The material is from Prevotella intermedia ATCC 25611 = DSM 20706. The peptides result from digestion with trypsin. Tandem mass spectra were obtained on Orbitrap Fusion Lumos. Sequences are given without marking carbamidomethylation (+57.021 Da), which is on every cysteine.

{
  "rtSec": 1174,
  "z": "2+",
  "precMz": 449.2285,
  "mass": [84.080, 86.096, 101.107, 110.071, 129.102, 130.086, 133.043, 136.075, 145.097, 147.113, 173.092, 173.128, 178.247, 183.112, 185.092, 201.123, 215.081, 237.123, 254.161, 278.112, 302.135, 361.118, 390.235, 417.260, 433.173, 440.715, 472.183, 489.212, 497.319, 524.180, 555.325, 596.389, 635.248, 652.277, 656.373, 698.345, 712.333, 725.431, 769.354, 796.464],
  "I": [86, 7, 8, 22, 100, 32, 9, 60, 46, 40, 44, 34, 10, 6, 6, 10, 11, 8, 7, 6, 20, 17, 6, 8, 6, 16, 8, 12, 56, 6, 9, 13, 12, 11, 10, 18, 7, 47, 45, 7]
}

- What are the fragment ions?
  {"129.10": "y1-H2O", "84.08": "immonium K-NH3", "136.08": "immonium Y", "769.35": "y6", "147.11": "y1", "130.09": "y1-NH3", "361.12": "internal-GE[+14.0157]C", "440.72": "precursor-NH3++", "489.21": "b4", "635.25": "b5-NH3", "652.28": "b5", "133.04": "immonium C(cam)", "472.18": "b4-NH3", "101.11": "a1", "712.33": "y5", "524.18": "internal-GE[+14.0157]CY"}

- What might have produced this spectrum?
  KGE[+14.0157]CYVK
Certainty: highly likely, 90%
Also possible: none close

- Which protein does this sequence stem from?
  Lipoprotein (CTI18_07715, A0A2G8ICN9), residues 51 to 57; the same sequence is also encoded elsewhere (other genes: 11).

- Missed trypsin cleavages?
  missed=1; after K1.

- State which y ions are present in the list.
  y1, y5 and y6.

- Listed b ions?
  b4 and b5.